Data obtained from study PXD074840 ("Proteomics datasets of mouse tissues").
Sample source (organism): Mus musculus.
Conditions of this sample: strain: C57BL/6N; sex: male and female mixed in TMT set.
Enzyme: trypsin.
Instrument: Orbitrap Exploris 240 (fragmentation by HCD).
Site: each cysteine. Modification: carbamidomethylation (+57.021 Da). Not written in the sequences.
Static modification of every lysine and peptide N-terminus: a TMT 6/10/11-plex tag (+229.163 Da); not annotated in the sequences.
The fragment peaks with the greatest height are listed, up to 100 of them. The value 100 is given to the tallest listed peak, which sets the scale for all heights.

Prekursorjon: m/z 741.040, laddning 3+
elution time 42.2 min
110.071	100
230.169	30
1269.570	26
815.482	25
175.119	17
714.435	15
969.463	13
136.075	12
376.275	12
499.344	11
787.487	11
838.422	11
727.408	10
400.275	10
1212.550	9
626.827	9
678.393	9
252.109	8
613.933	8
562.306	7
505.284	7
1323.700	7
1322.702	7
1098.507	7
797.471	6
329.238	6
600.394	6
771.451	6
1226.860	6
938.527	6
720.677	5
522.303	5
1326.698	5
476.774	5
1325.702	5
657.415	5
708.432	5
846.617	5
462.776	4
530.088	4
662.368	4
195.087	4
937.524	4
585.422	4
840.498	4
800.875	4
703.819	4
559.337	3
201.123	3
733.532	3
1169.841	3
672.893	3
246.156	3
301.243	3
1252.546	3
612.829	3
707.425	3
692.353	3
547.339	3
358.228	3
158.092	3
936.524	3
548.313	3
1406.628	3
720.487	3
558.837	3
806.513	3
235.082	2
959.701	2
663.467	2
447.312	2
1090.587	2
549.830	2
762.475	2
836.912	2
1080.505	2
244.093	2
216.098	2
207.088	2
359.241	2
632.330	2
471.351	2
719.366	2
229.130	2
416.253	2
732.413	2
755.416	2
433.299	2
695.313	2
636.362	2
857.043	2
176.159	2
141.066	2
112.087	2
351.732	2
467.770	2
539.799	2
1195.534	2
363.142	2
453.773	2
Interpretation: VAVTGGTHGNEMCGVYLAR (0.99)
Theoretical neutral mass: 2220.0982 Da; Bond coverage: 18 of 18; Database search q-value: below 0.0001; Protein match: N-acyl-aromatic-L-amino acid amidohydrolase (carboxylate-forming) (Acy3, Q91XE4)
Peak identities:
| m/z | ion |
|---|---|
| 110.071 | immonium H |
| 230.169 | intact tag |
| 1269.570 | y11 |
| 815.482 | b7 |
| 175.119 | y1 |
| 714.435 | b6 |
| 969.463 | y8 |
| 136.075 | immonium Y |
| 499.344 | b3 |
| 787.487 | a7 |
| 838.422 | y7 |
| 400.275 | b2 |
| 1212.550 | y10 |
| 626.827 | b11(2+) |
| 678.393 | y6 |
| 562.306 | b10(2+) |
| 505.284 | b9(2+) |
| 1098.507 | y9 |
| 797.471 | b7-H2O |
| 329.238 | b1 |
| 600.394 | b4 |
| 522.303 | y4 |
| 476.774 | b8(2+) |
| 657.415 | b5 |
| 195.087 | int HG |
| 800.875 | b14(2+) |
| 703.819 | y12(2+) |
| 201.123 | int VT |
| 246.156 | y2 |
| 301.243 | a1 |
| 1252.546 | y11-NH3 |
| 692.353 | b12(2+) |
| 158.092 | y1-NH3 |
| 1406.628 | y12 |
| 1080.505 | y9-H2O |
| 244.093 | int NE |
| 216.098 | int TGG |
| 359.241 | y3 |
| 471.351 | a3 |
| 229.130 | y2-NH3 |
| 112.087 | immonium R-NH3 |
| 467.770 | b8-H2O(2+) |